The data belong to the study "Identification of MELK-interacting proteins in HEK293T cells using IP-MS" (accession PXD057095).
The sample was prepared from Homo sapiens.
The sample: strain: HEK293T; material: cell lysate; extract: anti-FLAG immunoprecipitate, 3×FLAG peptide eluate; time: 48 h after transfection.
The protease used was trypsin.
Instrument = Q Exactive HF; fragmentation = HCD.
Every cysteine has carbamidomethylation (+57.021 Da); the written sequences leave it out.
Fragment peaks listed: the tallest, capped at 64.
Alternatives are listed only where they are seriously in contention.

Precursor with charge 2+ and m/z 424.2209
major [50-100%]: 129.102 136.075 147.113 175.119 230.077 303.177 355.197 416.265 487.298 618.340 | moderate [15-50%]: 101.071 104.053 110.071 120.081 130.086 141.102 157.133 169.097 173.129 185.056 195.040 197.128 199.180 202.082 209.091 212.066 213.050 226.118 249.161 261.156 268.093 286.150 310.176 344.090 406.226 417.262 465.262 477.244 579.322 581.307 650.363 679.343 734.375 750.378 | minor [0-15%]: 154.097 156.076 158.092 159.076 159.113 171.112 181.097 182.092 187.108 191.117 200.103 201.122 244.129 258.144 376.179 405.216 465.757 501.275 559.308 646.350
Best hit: PAGFVDNK
Confidence: confident
Modifications: none; Theoretical neutral mass: 846.4236 Da; Intensity explained: 25%; Species: Homo sapiens; Precursor neutral mass: 846.427 Da
Interpreted peaks:
120.081 immonium F
129.102 y1-H2O
130.086 y1-NH3
141.102 a2
147.113 y1
169.097 b2
226.118 b3
244.129 y2-NH3
261.156 y2
376.179 y3
679.343 y6
750.378 y7